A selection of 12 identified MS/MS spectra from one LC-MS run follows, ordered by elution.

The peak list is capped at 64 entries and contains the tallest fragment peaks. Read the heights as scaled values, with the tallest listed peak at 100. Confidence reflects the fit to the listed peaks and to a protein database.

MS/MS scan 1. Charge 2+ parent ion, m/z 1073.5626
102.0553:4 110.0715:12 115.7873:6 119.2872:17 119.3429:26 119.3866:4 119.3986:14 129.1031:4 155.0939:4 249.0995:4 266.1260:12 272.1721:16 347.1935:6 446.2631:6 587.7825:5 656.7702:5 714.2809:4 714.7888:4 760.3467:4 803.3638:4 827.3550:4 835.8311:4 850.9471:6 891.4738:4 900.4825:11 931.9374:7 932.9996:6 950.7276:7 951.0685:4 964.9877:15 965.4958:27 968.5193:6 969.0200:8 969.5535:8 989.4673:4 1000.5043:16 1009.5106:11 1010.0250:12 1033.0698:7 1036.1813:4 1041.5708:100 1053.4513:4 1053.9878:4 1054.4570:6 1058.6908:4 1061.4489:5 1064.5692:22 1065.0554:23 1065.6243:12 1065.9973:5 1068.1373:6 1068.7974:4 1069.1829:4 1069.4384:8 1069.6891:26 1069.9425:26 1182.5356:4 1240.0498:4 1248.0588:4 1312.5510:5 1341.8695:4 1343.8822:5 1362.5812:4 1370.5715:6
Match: GKVEAEKARPM[Oxidation]EETKVEAK [0.90]
Mods: oxidation on M11
Theoretical neutral mass: 2145.1100 Da
Mass error: +0.3 ppm
Intensity explained: 40%
Measured neutral mass: 2145.111 Da
Fragment matches: 1041.5708 precursor-CH4SO++ | 965.4958 b17++ isotope | 1065.0554 precursor-NH3++ | 1064.5692 precursor-H2O++ | 1000.5043 b18++ | 964.9877 b17++ | 900.4825 b16++ | 969.5535 b9+ | 446.2631 y4+ | 347.1935 y3+ | 850.9471 b15++ | 129.1031 y1-H2O+ | 891.4738 b16-H2O++ | 102.0553 Imm-E

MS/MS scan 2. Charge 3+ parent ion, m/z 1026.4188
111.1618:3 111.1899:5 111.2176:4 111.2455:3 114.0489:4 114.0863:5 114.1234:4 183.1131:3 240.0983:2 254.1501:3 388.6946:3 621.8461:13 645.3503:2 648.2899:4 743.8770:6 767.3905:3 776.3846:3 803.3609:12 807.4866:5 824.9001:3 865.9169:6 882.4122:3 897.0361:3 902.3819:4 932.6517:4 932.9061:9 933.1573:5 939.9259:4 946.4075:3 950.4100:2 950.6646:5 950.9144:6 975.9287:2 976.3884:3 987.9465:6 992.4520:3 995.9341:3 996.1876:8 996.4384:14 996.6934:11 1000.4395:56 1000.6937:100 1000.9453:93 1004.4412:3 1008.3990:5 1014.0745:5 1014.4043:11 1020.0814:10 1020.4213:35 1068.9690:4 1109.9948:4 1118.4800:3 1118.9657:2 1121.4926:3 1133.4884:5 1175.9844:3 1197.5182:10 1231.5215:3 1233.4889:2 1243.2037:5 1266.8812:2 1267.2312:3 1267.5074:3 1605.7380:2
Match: EQDQDQDEDEDEDEDQPRKSREWR [0.90]
Mods: none
Theoretical neutral mass: 3076.2514 Da
Mass error: -5.5 ppm
Intensity explained: 14%
Measured neutral mass: 3076.235 Da
Fragment matches: 1020.4213 precursor-H2O+++ | 621.8461 y9++ | 865.9169 y13++ | 987.9465 y15++ | 743.8770 y11++ | 902.3819 y21+++ | 1109.9948 y17++ | 1231.5215 y19++ | 240.0983 b2-H2O+

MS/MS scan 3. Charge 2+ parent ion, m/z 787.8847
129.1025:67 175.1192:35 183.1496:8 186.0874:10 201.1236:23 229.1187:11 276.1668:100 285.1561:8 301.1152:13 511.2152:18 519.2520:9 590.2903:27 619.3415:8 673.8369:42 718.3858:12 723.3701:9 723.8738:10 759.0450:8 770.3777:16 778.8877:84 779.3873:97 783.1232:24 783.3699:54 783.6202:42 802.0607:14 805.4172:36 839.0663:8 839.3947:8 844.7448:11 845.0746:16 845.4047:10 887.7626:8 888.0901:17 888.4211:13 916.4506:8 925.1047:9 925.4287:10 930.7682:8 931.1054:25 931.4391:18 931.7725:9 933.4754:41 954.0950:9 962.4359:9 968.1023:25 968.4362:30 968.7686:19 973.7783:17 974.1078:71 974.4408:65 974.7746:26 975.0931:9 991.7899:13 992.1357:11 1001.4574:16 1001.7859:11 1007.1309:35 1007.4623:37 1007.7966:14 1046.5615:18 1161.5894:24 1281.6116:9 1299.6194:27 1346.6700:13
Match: EVGQDIQSKAQDTR [0.90]
Mods: none
Theoretical neutral mass: 1573.7696 Da
Mass error: -9.4 ppm
Intensity explained: 46%
Measured neutral mass: 1573.755 Da
Fragment matches: 276.1668 y2+ | 779.3873 precursor-NH3++ | 778.8877 precursor-H2O++ | 673.8369 y12++ | 933.4754 y8+ | 805.4172 y7+ | 175.1192 y1+ | 1299.6194 b12+ | 590.2903 y5+ | 1161.5894 y10+ | 201.1236 a2+ | 1046.5615 y9+ | 511.2152 b5-H2O+ | 1346.6700 y12+ | 301.1152 GQD internal | 718.3858 y6+ | 229.1187 b2+ | 723.8738 y13++ isotope | 186.0874 GQ internal | 519.2520 y4+ | 723.3701 y13++ | 1281.6116 b12-H2O+ | 285.1561 VGQ internal | 916.4506 y8-NH3+ | 839.3947 b8-H2O+

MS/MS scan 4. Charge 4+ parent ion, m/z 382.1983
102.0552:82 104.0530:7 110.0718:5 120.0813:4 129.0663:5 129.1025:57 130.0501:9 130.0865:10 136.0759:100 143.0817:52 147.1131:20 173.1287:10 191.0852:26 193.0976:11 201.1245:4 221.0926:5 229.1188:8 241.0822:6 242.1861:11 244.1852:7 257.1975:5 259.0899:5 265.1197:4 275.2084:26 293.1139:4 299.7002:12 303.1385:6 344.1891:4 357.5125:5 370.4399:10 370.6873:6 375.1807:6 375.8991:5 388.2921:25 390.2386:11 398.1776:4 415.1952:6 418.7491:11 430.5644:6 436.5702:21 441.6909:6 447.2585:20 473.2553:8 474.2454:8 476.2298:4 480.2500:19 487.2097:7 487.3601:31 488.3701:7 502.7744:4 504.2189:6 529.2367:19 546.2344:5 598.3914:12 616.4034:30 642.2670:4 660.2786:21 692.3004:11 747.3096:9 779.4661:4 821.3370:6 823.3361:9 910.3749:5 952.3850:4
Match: SMREEGGYEVIKK [0.99]
Mods: none
Theoretical neutral mass: 1524.7606 Da
Mass error: +2.3 ppm
Intensity explained: 71%
Measured neutral mass: 1524.764 Da
Fragment matches: 136.0759 Imm-Y | 102.0552 Imm-E | 129.1025 y1-H2O+ | 487.3601 y4+ | 616.4034 y5+ | 275.2084 y2+ | 191.0852 a2+ | 388.2921 y3+ | 436.5702 y11+++ | 447.2585 y8++ | 147.1131 y1+ | 480.2500 y12+++ | 299.7002 y5-H2O++ | 598.3914 y5-H2O+ | 390.2386 y6++ | 418.7491 y7++ | 242.1861 IK internal | 193.0976 GY-CO internal | 130.0865 y1-NH3+ | 747.3096 b7+ | 229.1188 EV internal | 244.1852 y4++ | 104.0530 Imm-M | 504.2189 b4+ | 415.1952 REE internal | 375.1807 b3+ | 257.1975 y2-H2O+ | 221.0926 GY internal | 546.2344 MREE internal | 910.3749 b8+ | 201.1245 EV-CO internal | 293.1139 YE internal | 779.4661 y6+ | 502.7744 y9-H2O++ | 476.2298 a4+ | 265.1197 YE-CO internal

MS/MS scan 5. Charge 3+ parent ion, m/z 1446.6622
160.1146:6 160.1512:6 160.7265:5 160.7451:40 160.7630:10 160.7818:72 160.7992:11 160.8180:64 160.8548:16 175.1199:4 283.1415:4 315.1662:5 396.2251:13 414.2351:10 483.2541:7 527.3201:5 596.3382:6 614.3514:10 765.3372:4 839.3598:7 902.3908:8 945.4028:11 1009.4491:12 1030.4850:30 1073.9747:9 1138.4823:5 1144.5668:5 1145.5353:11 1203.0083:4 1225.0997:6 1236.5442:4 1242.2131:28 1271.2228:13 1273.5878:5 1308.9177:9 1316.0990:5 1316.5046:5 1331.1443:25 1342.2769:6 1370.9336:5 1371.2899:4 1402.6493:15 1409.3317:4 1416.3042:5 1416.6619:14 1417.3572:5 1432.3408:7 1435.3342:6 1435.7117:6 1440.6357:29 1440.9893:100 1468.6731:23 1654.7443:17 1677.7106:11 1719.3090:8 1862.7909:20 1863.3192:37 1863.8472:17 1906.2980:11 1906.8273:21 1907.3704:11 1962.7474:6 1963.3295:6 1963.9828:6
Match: GGLSVISPPTEEQQQRPEEEEKPDC[Carbamidomethyl]DEKDKHC[Carbamidomethyl]QSQSR [0.90]
Mods: carbamidomethylation on C25 and carbamidomethylation on C32
Theoretical neutral mass: 4336.9561 Da
Mass error: +2.0 ppm
Intensity explained: 44%
Measured neutral mass: 4336.965 Da
Fragment matches: 1440.9893 precursor-NH3+++ | 1030.4850 y8+ | 1440.6357 precursor-H2O+++ | 1331.1443 b24++ | 1468.6731 b26++ | 1862.7909 y30++ | 1654.7443 b29++ | 1402.6493 y11+ | 396.2251 b5-H2O+ | 1009.4491 y16++ | 945.4028 y15++ | 1677.7106 y13+ | 614.3514 b7+ | 414.2351 b5+ | 1073.9747 y17++ | 902.3908 y7+ | 839.3598 y13++ | 1225.0997 b22++ | 596.3382 b7-H2O+ | 527.3201 b6+ | 1273.5878 y10+ | 315.1662 b4+ | 1138.4823 y18++ | 1203.0083 y19++ | 175.1199 y1+ | 765.3372 y6+

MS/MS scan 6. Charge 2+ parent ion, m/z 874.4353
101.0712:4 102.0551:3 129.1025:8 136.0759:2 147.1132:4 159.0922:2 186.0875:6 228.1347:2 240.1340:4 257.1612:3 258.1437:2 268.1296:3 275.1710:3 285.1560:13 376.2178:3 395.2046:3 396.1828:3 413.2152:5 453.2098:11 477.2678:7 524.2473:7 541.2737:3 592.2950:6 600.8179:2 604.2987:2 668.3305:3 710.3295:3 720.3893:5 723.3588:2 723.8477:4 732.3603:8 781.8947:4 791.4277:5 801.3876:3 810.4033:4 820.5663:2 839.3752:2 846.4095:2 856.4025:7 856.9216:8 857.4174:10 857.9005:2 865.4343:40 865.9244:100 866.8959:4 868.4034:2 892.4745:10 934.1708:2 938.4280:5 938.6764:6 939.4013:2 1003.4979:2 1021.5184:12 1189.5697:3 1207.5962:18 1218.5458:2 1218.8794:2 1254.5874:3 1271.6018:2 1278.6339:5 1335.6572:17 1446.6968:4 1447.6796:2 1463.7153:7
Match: QGVQGAWETAKDTTQK [0.99]
Mods: none
Theoretical neutral mass: 1746.8537 Da
Mass error: +1.4 ppm
Intensity explained: 85%
Measured neutral mass: 1746.856 Da
Fragment matches: 865.9244 precursor-NH3++ | 865.4343 precursor-H2O++ | 1207.5962 y10+ | 1335.6572 y12+ | 285.1560 b3+ | 1021.5184 y9+ | 453.2098 b5-NH3+ | 892.4745 y8+ | 732.3603 y13++ | 129.1025 y1-H2O+ | 524.2473 b6-NH3+ | 477.2678 y4+ | 1463.7153 y13+ | 856.4025 b8+ | 592.2950 y5+ | 186.0875 b2+ | 1278.6339 y11+ | 413.2152 b4+ | 720.3893 y6+ | 791.4277 y7+ | 101.0712 a1+ | 781.8947 y14++ | 810.4033 y15++ | 723.8477 y13-NH3++ | 1446.6968 y13-NH3+ | 147.1132 y1+ | 268.1296 b3-NH3+ | 257.1612 a3+ | 541.2737 b6+ | 668.3305 y12++ | 275.1710 y2+ | 376.2178 y3+ | 710.3295 b7-NH3+ | 1254.5874 b12-NH3+ | 102.0551 Imm-E | 395.2046 b4-H2O+ | 801.3876 b15++ | 723.3588 y13-H2O++ | 1003.4979 y9-H2O+ | 839.3752 b8-NH3+ | 1271.6018 b12+ | 604.2987 y10++ | 228.1347 VQ internal | 258.1437 y2-NH3+ | 159.0922 Imm-W

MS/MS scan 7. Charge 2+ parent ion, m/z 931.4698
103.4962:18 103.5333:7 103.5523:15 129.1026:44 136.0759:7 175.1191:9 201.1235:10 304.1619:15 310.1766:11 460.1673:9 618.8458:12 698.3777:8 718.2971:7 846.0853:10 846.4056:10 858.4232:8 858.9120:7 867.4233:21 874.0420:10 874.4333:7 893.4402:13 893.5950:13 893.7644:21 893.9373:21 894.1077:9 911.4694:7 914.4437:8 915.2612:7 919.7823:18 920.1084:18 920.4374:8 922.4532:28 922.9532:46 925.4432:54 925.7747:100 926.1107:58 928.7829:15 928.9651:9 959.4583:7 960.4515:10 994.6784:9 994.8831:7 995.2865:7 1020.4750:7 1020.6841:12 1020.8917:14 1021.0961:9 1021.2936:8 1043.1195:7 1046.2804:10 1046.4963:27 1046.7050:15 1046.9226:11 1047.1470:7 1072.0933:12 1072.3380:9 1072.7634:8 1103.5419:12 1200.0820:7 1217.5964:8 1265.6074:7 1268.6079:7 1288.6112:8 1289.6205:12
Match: KPEEITKEEYSAFYK [0.90]
Mods: none
Theoretical neutral mass: 1860.9145 Da
Mass error: +5.6 ppm
Intensity explained: 20%
Measured neutral mass: 1860.925 Da
Fragment matches: 922.9532 precursor-NH3++ | 129.1026 y1-H2O+ | 922.4532 precursor-H2O++ | 867.4233 y14++ | 310.1766 y2+ | 698.3777 b6+ | 858.4232 b14++ | 1265.6074 y10+ | 858.9120 y14-NH3++ | 136.0759 Imm-Y

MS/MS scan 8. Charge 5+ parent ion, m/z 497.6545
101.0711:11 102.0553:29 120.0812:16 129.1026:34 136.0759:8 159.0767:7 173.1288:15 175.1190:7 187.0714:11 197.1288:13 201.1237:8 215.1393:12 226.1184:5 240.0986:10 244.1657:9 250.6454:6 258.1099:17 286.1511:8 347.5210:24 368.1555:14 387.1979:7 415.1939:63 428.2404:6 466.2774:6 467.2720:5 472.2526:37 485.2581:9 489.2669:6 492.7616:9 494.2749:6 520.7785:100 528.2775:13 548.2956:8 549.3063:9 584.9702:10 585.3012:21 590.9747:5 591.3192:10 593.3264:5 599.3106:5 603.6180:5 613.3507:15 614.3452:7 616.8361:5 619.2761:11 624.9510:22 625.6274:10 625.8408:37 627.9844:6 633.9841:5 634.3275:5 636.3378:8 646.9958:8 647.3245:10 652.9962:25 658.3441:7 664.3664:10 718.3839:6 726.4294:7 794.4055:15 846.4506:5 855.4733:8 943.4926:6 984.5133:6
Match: REEIGEENKQSSLEEIFKYR [0.99]
Mods: none
Theoretical neutral mass: 2483.2292 Da
Mass error: +2.8 ppm
Intensity explained: 35%
Measured neutral mass: 2483.236 Da
Fragment matches: 415.1939 b3+ | 102.0553 Imm-E | 652.9962 y16+++ | 585.3012 b5+ | 120.0812 Imm-F | 613.3507 y4+ | 528.2775 b4+ | 101.0711 Imm-Q | 485.2581 LEEI internal | 549.3063 y8++ | 492.7616 y7++ | 286.1511 b2+ | 136.0759 Imm-Y | 636.3378 y10++ | 855.4733 y6+ | 387.1979 a3+ | 726.4294 y5+ | 175.1190 y1+ | 466.2774 y3+ | 984.5133 y7+ | 428.2404 y6++ | 633.9841 y15+++ | 590.9747 y14+++

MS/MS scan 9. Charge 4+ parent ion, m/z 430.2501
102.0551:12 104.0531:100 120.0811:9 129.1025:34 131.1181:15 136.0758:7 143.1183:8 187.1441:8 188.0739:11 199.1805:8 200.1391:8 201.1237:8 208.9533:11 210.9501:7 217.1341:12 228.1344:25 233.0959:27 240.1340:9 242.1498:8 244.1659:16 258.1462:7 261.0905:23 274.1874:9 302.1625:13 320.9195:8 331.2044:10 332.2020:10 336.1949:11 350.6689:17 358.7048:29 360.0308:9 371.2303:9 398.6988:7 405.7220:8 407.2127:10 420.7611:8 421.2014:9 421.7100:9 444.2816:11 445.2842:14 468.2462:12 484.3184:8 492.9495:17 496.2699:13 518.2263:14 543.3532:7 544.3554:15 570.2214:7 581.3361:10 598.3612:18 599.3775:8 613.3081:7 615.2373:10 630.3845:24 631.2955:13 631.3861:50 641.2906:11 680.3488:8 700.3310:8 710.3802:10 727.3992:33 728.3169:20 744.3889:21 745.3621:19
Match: IQPFKLPTLGPHDVR [0.90]
Mods: none
Theoretical neutral mass: 1716.9675 Da
Mass error: +2.2 ppm
Intensity explained: 7%
Measured neutral mass: 1716.971 Da
Fragment matches: 492.9495 y13+++ | 496.2699 y9++ | 274.1874 y2+ | 120.0811 Imm-F | 242.1498 b2+ | 680.3488 y6+

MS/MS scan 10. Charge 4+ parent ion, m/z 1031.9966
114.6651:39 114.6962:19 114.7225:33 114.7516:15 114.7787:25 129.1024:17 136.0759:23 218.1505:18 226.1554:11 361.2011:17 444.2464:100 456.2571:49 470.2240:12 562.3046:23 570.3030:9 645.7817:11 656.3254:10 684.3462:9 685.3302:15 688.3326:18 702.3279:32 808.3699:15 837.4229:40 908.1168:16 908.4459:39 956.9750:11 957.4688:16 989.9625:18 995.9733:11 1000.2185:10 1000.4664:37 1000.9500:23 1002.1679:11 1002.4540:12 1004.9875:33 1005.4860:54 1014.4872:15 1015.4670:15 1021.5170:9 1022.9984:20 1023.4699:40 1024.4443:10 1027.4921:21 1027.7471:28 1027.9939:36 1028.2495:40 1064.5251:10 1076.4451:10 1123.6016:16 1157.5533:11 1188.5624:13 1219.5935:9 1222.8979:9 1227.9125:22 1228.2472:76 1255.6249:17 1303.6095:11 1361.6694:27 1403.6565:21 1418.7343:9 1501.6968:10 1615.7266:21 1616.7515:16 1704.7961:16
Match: KPEDWDDKEFIPDPEDKKPEGYDDIPKELPDPEAK [0.90]
Mods: none
Theoretical neutral mass: 4123.9426 Da
Mass error: +3.6 ppm
Intensity explained: 52%
Measured neutral mass: 4123.957 Da
Fragment matches: 444.2464 y4+ | 1228.2472 b31+++ isotope | 1028.2495 precursor-NH3++++ 2nd isotope | 837.4229 y22+++ | 908.4459 y16++ | 1027.9939 precursor-NH3++++ isotope | 702.3279 b11++ | 1027.7471 precursor-NH3++++ | 1361.6694 y24++ | 562.3046 y10++ | 136.0759 Imm-Y | 1227.9125 b31+++ | 1615.7266 b13+ | 1027.4921 precursor-H2O++++ | 1403.6565 b11+ | 218.1505 y2+ | 129.1024 y1-H2O+ | 1255.6249 y22++ | 957.4688 y17++ isotope | 1123.6016 y10+ | 908.1168 y24+++ | 808.3699 b13++ | 470.2240 b4+ | 226.1554 b2+ | 956.9750 y17++ | 645.7817 b10++ | 656.3254 y6+ | 1501.6968 b25++

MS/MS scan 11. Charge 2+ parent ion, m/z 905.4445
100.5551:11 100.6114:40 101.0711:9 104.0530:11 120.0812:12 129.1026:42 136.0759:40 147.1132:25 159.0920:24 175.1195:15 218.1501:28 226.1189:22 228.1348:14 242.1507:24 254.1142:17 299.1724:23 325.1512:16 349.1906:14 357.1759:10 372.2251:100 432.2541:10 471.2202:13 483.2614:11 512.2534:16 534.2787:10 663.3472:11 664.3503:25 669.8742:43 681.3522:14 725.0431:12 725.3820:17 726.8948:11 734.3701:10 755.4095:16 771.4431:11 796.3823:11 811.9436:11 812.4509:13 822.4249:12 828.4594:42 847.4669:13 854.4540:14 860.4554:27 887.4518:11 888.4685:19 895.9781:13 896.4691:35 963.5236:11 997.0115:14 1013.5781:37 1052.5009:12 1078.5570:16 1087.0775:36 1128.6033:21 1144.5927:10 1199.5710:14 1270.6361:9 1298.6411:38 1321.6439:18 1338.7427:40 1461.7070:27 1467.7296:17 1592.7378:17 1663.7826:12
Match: [Acetyl]-AASAPTPREEFVYMAK [0.90]
Mods: acetylation on the N-terminus
Theoretical neutral mass: 1808.8767 Da
Mass error: -1.3 ppm
Intensity explained: 30%
Measured neutral mass: 1808.874 Da
Fragment matches: 129.1026 y1-H2O+ | 136.0759 Imm-Y | 1298.6411 b12+ | 218.1501 y2+ | 1461.7070 b13+ | 147.1132 y1+ | 1467.7296 y12+ | 254.1142 b3-H2O+ | 1592.7378 b14+ | 512.2534 y4+ | 325.1512 b4-H2O+ | 1199.5710 b11+ | 349.1906 y3+ | 1663.7826 b15+ | 120.0812 Imm-F | 1052.5009 b10+ | 104.0530 Imm-M | 734.3701 y12++ | 357.1759 SAPT internal | 1270.6361 a12+

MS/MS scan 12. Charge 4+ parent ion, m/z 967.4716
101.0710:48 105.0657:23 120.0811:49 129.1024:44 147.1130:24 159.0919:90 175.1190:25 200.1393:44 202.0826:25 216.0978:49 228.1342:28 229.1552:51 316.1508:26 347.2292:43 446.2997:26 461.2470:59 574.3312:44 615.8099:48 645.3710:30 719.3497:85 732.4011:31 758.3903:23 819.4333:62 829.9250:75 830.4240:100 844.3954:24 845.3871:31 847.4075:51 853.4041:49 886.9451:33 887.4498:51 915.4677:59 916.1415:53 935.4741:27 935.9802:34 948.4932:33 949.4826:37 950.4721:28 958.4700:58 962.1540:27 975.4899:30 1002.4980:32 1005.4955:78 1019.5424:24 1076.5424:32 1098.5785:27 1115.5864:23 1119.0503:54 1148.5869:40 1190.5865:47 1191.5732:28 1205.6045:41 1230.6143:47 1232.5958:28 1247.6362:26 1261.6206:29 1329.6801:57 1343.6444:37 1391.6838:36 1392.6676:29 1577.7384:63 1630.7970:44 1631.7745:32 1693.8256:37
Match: RSNVFDPVSLDVWDPLEGFPFSTANAGESSAIANTR [0.99]
Mods: none
Theoretical neutral mass: 3865.8547 Da
Mass error: +0.7 ppm
Intensity explained: 46%
Measured neutral mass: 3865.857 Da
Fragment matches: 159.0919 Imm-W | 719.3497 b6+ | 1005.4955 y10+ | 819.4333 y8+ | 915.4677 b8+ | 461.2470 y4+ | 1329.6801 b12+ | 1119.0503 y22++ | 847.4075 y17++ | 216.0978 NT internal | 120.0811 Imm-F | 615.8099 b11++ | 1190.5865 y12+ | 1230.6143 b11+ | 1630.7970 b14+ | 574.3312 y5+ | 1693.8256 y17+ | 1002.4980 b9+ | 1076.5424 y11+ | 732.4011 y7+ | 645.3710 y6+ | 1261.6206 y13+ | 316.1508 SLD internal | 202.0826 SN internal | 175.1190 y1+ | 1115.5864 b10+ | 758.3903 b13++

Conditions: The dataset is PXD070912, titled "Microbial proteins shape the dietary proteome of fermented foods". Recorded for this sample: material: tempeh; extract: SDS lysate, S-Trap tryptic peptides. Digestion enzyme: trypsin. Instrument: Orbitrap Exploris 480, HCD.